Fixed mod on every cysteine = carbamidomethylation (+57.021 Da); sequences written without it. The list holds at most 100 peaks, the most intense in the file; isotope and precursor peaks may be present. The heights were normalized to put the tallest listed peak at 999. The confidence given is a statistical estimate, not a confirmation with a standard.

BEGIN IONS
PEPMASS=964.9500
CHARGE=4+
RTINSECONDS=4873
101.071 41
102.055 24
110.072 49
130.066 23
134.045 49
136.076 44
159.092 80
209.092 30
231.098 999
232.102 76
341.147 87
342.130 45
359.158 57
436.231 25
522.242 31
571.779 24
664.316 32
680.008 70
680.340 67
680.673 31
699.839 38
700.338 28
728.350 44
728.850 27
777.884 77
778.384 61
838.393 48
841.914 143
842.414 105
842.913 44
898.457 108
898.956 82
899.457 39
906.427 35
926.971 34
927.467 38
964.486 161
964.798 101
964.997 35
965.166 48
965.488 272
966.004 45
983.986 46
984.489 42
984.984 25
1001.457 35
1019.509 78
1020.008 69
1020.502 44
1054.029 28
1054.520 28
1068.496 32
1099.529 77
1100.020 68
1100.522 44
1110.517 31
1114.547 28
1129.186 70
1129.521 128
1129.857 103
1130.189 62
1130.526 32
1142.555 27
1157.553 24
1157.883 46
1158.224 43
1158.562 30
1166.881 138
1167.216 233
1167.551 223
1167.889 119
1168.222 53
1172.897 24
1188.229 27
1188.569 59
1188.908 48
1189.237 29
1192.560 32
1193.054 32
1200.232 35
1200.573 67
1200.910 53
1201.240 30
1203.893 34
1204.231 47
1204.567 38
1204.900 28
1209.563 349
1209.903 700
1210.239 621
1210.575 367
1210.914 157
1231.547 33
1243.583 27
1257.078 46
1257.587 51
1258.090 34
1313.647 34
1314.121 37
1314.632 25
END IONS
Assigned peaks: 134.045 [y(1) +D], 231.098 [y(2) +P], 359.158 [y(3) +Q], 1231.547 [y(10)], 906.427 [b(7)], 522.242 [b(8)²⁺ +H], 1142.555 [b(9) +V], 571.779 [b(9)²⁺], 664.316 [b(11)²⁺ +GQ], 699.839 [b(12)²⁺ +A], 728.350 [b(13)²⁺ +G], 777.884 [b(14)²⁺ +V], 841.914 [b(15)²⁺ +Q], 898.457 [b(16)²⁺ +I], 926.971 [b(17)²⁺ +G], 983.986 [b(18)²⁺ +N], 1019.509 [b(19)²⁺ +A], 680.008 [b(19)³⁺], 1099.529 [b(20)²⁺ +C], 1192.560 [b(21)²⁺ +W], 1257.078 [b(22)²⁺ +E], 838.393 [b(22)³⁺], 1129.186 [b(29)³⁺], 1166.881 [b(30)³⁺ +I], 1209.563 [b(31)³⁺ +Q], 341.147 [y(3)-H2O], 342.130 [y(3)-NH3], 436.231 [internal HGIQ], 101.071 [immonium Q], 102.055 [immonium E], 110.072 [immonium H], 136.076 [immonium Y], 159.092 [immonium W], 232.102 [y(2) iso1], 680.340 [b(19)³⁺ iso1], 680.673 [b(19)³⁺ iso2], 700.338 [b(12)²⁺ iso1], 728.850 [b(13)²⁺ iso1], 778.384 [b(14)²⁺ iso1], 842.414 [b(15)²⁺ iso1], 842.913 [b(15)²⁺ iso2], 898.956 [b(16)²⁺ iso1], 899.457 [b(16)²⁺ iso2], 927.467 [b(17)²⁺ iso1], 984.489 [b(18)²⁺ iso1], 984.984 [b(18)²⁺ iso2], 1020.008 [b(19)²⁺ iso1], 1020.502 [b(19)²⁺ iso2], 1129.521 [b(29)³⁺ iso1], 1129.857 [b(29)³⁺ iso2], 1130.189 [b(29)³⁺ iso3], 1167.216 [b(30)³⁺ iso1], 1167.551 [b(30)³⁺ iso2], 1167.889 [b(30)³⁺ iso3], 1193.054 [b(21)²⁺ iso1], 1209.903 [b(31)³⁺ iso1], 1210.239 [b(31)³⁺ iso2], 1210.575 [b(31)³⁺ iso3], 1257.587 [b(22)²⁺ iso1], 1258.090 [b(22)²⁺ iso2]
Potential peptides:
* M(+15.99)RECISIHVGQAGVQIGNACWELYCLEHGIQPD - 0.98
Chemical formula: C164H254N48O52S4
Calculated mass: 3855.7590 Da
Precursor error: +3.1 ppm
Share of listed intensity explained: 76%
Bond coverage: 20 of 32
Measured neutral mass: 3855.771 Da
Residues whose order the peaks leave open: M1-I7, G10-Q11, Y24-G29

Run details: The sample comes from Homo sapiens. Sample details: genotype: PCSK2 knockout. Protein cleavage by trypsin. Spectra from Orbitrap Exploris 480.